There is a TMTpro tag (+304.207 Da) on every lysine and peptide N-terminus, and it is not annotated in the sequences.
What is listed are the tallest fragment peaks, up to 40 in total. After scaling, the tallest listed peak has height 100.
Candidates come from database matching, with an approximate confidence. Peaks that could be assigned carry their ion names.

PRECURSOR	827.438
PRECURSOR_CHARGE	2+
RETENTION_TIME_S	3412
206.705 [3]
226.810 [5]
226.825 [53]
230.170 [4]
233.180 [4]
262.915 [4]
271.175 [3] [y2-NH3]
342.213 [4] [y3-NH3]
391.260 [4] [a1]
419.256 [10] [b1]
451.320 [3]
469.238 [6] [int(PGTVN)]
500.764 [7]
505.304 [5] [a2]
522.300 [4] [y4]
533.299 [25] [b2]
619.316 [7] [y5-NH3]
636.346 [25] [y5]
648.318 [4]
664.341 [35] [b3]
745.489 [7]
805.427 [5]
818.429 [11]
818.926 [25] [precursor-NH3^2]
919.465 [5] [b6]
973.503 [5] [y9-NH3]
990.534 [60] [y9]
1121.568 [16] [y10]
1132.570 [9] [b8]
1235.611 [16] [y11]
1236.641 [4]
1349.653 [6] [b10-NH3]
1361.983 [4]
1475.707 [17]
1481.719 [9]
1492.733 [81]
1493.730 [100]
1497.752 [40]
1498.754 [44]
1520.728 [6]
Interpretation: NNMPGTVNYALR
Reliability: 99%
Matched intensity: 40%
Backbone bonds with an ion: 6 of 11
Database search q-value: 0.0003
From protein: Uncharacterized protein (Bd0075, Q6MRK3)
Precursor neutral mass: 1652.861 Da
Residues whose order the peaks leave open: P4-T6, Y9-R12

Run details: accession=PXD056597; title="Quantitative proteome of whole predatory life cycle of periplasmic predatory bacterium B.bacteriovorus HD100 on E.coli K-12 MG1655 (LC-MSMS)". The sample comes from Bdellovibrio bacteriovorus HD100. Sample details: strain: HD100 and K-12 MG1655; material: cell pellet; genotype: wild type; medium: Ca/HEPES buffer. The peptides result from digestion with trypsin. Tandem mass spectra were obtained on Orbitrap Fusion Lumos.